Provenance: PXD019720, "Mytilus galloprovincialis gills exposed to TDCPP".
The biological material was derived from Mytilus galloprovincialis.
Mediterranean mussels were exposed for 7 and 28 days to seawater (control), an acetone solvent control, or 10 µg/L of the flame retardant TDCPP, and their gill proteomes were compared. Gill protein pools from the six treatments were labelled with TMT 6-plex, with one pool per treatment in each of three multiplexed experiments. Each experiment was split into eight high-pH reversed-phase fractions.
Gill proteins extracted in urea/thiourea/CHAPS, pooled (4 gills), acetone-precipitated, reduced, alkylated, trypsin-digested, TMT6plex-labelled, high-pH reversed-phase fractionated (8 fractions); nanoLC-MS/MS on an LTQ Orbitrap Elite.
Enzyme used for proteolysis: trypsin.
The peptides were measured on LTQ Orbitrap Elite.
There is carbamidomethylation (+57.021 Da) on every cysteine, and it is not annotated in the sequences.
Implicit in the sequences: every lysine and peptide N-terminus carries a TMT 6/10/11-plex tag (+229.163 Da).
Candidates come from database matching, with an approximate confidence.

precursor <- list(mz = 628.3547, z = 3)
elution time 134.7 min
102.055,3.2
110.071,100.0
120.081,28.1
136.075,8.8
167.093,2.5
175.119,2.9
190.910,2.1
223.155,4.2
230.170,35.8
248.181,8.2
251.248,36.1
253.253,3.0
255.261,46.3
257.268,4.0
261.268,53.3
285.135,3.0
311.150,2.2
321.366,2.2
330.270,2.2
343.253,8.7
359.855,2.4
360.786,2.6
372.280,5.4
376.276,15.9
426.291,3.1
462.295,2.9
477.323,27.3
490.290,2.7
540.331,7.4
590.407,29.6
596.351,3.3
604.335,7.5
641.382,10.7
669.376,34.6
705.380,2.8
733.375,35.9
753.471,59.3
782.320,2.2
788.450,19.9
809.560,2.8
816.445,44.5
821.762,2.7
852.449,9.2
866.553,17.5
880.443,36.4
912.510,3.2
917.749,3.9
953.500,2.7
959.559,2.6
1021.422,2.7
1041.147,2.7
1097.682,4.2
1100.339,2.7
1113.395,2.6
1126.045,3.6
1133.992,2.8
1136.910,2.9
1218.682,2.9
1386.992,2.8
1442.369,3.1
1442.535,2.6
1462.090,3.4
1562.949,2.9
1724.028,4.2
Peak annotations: 376.276 y1 | 477.323 y2 | 590.407 y3 | 753.471 y4 | 866.553 y5 | 490.290 b2 | 604.335 b3 | 733.375 b4 | 880.443 b5 | 426.291 b2-CH4SO | 540.331 b3-CH4SO | 669.376 b4-CH4SO | 816.445 b5-CH4SO | 953.500 b6-CH4SO | 462.295 a2 | 705.380 a4 | 852.449 a5 | 285.135 internal-FH | 102.055 imm(E) | 110.071 imm(H) | 120.081 imm(F) | 136.075 imm(Y) | 230.170 tag ion
Sequences that fit:
  M(+15.99)INEFHIYLTK - 98%
Formula: C82[13C]8H141N17[15N]2O22S | Calculated monoisotopic mass: 1882.0428 Da | Mass error: -0.3 ppm | Share of listed intensity explained: 64% | Backbone bonds with an ion: 9 of 10 | Source protein: Aspartate aminotransferase (MGAL_10B071831, A0A8B6G9A0) | Species: Mytilus galloprovincialis | Observed mass: 1882.042 Da | Order taken from the database: M1-I2